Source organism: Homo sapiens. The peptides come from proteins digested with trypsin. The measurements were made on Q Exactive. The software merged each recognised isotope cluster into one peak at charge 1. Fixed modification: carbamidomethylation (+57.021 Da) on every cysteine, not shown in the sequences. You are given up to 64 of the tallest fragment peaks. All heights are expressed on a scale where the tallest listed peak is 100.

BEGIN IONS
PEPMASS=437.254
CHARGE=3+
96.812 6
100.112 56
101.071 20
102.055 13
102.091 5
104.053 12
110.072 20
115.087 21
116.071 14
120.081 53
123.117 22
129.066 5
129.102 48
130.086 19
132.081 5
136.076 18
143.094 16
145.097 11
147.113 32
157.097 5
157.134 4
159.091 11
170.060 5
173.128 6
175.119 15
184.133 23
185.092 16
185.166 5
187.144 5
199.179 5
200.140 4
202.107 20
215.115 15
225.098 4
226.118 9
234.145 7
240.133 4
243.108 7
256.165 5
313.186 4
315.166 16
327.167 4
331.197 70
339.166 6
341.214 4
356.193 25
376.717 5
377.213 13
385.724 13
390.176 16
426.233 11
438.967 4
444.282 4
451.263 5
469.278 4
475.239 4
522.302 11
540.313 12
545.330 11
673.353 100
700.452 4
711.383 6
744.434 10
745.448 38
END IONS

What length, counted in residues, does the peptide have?
It has 12 residues.

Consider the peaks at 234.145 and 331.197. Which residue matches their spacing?
A residue mass of 97.053, that of proline (P), matches the observed gap of 97.052.

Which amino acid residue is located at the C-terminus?
Lysine, K.

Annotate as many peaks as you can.
147.113	y1 +K
234.145	y2 +S
331.197	y3 +P
444.282	y4 +L
545.330	y5 +T
385.724	y7²⁺ +PQ
243.108	b2 +QN
356.193	b3 +L
469.278	b4 +L
540.313	b5 +A
129.102	y1-H2O
130.086	y1-NH3
313.186	y3-H2O
157.097	y3-H2O²⁺
376.717	y7-H2O²⁺
377.213	y7-NH3²⁺
225.098	b2-H2O
339.166	b3-NH3
451.263	b4-H2O
522.302	b5-H2O
101.071	a1
215.115	a2
327.167	int. PQT

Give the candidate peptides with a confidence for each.
1. QNLLAPQTLPSK, probability 0.99

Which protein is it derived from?
Isoform 2 of Osteopontin (SPP1, P10451-5), residues 52 to 63.